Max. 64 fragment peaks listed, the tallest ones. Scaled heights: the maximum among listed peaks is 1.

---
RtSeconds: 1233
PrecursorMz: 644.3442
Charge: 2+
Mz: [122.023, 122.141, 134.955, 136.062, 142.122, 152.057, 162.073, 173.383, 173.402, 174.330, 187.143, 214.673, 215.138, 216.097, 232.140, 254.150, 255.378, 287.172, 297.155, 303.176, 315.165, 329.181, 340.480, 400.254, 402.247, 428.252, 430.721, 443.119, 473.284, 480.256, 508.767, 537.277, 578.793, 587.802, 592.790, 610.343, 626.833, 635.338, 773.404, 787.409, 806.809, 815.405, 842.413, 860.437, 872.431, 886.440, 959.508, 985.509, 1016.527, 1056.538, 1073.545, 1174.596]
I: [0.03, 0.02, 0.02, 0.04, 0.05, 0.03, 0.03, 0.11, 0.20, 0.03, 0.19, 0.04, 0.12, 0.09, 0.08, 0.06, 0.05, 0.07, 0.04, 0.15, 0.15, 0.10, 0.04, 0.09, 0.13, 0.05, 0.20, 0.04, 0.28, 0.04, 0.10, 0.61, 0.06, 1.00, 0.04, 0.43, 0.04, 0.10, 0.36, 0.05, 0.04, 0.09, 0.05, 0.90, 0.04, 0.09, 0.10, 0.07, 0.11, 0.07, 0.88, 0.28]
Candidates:
- ITGGVSYHAVAGR (prob. 0.99)
PTMs: none | Error: +0.6 ppm | Cleavages seen: 11 of 12 | Protein match: DUF1634 domain-containing protein (FEAC_19260, A0A0D8FT74) | Protein positions: 57-69 | Species: Ferrimicrobium acidiphilum | Observed mass: 1286.674 Da
Ion assignments: 187.143 (a2); 215.138 (b2); 216.097 (internal-TGG); 232.140 (y2); 254.150 (b3-H2O); 303.176 (y3); 315.165 (internal-TGGV); 329.181 (b4); 400.254 (a5); 402.247 (y4); 428.252 (b5); 430.721 (y8++); 473.284 (y5); 480.256 (y9++); 508.767 (y10++); 537.277 (y11++); 578.793 (y12-H2O++); 587.802 (y12++); 610.343 (y6); 635.338 (precursor-H2O++); 773.404 (y7); 787.409 (a8); 815.405 (b8); 860.437 (y8); 886.440 (b9); 959.508 (y9); 985.509 (b10); 1016.527 (y10); 1056.538 (b11); 1073.545 (y11); 1174.596 (y12)

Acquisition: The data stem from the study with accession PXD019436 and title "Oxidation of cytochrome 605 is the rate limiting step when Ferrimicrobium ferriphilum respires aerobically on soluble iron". Sample species: Ferrimicrobium acidiphilum DSM 19497. Conditions of this sample: run type: fraction series; strain: DSM 19497; material: cells; fraction: basic reverse phase fraction 10. Cleavage enzyme: trypsin. Instrument: Orbitrap Fusion (fragmentation by HCD).